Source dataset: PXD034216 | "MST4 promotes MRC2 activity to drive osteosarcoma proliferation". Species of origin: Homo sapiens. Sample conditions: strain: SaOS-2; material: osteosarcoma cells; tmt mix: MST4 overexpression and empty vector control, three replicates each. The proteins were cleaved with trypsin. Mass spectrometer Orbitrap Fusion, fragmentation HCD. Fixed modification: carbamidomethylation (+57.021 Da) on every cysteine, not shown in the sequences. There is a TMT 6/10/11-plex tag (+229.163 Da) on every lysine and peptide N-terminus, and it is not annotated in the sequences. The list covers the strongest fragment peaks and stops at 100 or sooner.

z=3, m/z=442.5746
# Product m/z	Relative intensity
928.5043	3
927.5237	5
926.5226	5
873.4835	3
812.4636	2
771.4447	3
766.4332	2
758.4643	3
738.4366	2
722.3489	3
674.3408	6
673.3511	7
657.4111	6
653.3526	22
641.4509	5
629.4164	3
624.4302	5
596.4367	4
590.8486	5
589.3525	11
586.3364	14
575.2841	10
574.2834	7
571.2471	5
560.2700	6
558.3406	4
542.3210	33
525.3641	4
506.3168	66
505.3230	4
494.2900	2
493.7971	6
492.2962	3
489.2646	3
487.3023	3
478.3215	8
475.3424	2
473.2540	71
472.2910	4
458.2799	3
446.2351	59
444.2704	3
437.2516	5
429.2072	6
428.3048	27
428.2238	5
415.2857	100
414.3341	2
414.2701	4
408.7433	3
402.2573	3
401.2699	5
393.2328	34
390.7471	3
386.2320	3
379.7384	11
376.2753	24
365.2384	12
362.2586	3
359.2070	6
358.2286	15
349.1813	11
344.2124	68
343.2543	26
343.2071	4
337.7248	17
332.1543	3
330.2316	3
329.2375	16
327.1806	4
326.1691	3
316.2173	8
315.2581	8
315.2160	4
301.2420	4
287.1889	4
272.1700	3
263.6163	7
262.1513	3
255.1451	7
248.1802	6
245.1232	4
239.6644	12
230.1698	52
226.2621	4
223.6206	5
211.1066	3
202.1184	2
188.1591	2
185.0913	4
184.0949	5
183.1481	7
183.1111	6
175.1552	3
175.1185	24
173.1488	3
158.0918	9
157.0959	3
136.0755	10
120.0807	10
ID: YIM[Oxidation]LNPSSR, 0.99
Theoretical neutral mass: 1324.7012 Da
Precursor error: +0.6 ppm
Share of listed intensity explained: 33%
Backbone bonds with an ion: 8 of 8
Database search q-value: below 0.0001
Protein match: DNA topoisomerase 1 (TOP1, P11387)
Position in protein: 426-434
Order not fixed by the main ion series: none
Explained peaks: 136.0755 = Y immonium, 158.0918 = y1-NH3, 175.1185 = y1, 223.6206 = y4^2, 230.1698 = tag ion, 245.1232 = y2-NH3, 262.1513 = y2, 332.1543 = y3-NH3, 349.1813 = y3, 365.2384 = a1, 393.2328 = b1, 428.2238 = y4-H2O, 429.2072 = y4-NH3, 446.2351 = y4, 478.3215 = a2, 506.3168 = b2, 560.2700 = y5, 589.3525 = b3-CH4SO, 653.3526 = b3, 738.4366 = a4, 766.4332 = b4